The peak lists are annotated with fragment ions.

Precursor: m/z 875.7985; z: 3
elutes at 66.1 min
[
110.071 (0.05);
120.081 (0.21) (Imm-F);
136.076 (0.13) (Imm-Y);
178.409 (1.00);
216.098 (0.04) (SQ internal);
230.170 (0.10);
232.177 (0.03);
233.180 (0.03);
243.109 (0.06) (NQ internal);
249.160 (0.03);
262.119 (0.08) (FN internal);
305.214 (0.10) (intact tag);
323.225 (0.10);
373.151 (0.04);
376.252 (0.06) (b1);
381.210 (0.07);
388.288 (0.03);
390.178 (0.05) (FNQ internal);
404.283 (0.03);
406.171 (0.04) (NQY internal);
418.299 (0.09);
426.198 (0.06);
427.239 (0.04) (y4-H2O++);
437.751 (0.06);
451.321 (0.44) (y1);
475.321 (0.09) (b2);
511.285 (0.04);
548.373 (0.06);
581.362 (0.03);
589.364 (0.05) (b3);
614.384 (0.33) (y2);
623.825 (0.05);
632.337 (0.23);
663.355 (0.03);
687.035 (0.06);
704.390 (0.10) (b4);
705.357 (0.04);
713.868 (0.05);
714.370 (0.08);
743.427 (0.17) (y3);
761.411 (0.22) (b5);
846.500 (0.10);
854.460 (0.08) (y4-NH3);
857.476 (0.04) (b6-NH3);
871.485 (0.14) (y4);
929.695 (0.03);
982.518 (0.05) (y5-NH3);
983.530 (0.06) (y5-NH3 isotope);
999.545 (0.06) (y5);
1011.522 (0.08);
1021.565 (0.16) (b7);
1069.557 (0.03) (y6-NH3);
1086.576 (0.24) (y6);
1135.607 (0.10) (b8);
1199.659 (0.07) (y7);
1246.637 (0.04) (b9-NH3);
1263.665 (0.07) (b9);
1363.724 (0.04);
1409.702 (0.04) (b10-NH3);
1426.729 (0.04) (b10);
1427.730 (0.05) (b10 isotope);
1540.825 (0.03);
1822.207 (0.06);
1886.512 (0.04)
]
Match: [+304.2071]-AVNDGLFNQYISQQEYK[+304.2071]
How sure: 0.99
Could also be: none
Modified residues: a TMTpro tag on the N-terminus and a TMTpro tag on K17; Elemental formula: C106[13C]14H183N25[15N]4O36; Theoretical neutral mass: 2624.3732 Da; Mass error: +0.2 ppm; Cleavages seen: 15 of 16; Protein match: Muskelin (MKLN1, Q9UL63); Position in protein: 232-248

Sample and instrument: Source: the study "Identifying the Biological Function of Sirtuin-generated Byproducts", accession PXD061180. The biological source of the sample is Homo sapiens. Sample details: strain: HCT116; material: cell lysate; extract: soluble fraction after 48-58 °C heat gradient; multiplexed treatments: water control, O-acetyl-ADP-ribose, ADP-ribose, nicotinamide, NAD, AMP (1 mM each). The digesting enzyme was trypsin. The fragmentation method was HCD, and the measurements were made on Orbitrap Fusion Lumos.